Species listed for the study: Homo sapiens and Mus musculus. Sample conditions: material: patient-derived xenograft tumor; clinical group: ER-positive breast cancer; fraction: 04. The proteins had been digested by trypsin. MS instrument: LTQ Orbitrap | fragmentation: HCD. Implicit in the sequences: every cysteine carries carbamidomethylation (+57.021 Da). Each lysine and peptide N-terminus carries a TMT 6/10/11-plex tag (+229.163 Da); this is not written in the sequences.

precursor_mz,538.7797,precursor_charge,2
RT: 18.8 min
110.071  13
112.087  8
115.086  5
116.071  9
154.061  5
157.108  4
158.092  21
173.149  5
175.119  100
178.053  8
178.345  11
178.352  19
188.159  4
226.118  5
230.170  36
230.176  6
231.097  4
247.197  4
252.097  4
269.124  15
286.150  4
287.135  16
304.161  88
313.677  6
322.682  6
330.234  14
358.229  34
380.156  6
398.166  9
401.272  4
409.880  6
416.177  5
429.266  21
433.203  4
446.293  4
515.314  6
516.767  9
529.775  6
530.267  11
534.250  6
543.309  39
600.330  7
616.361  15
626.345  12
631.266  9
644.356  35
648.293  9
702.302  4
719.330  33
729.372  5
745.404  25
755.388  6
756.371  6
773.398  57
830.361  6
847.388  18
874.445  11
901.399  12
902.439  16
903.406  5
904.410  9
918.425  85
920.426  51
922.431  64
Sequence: QANTEER [0.99]
Mods: only the fixed ones
Share of listed intensity explained: 61%
Bond coverage: 6 of 6
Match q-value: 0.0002
Peaks accounted for: {"imm. R-NH3": 112.09, "y1-H2O": 157.11, "y1-NH3": 158.09, "y1": 175.12, "tag ion": 230.17, "int TE": 231.10, "y2-H2O": 286.15, "y2-NH3": 287.14, "y2": 304.16, "a1": 330.23, "b1": 358.23, "a2": 401.27, "y3-NH3": 416.18, "b2": 429.27, "y3": 433.20, "a3": 515.31, "precursor-H2O^2": 529.78, "precursor-NH3^2": 530.27, "y4": 534.25, "b3": 543.31, "a4": 616.36, "b4-H2O": 626.35, "y5-NH3": 631.27, "b4": 644.36, "y5": 648.29, "y6-NH3": 702.30, "y6": 719.33, "a5": 745.40, "b5-H2O": 755.39, "b5-NH3": 756.37, "b5": 773.40, "a6": 874.45, "b6": 902.44}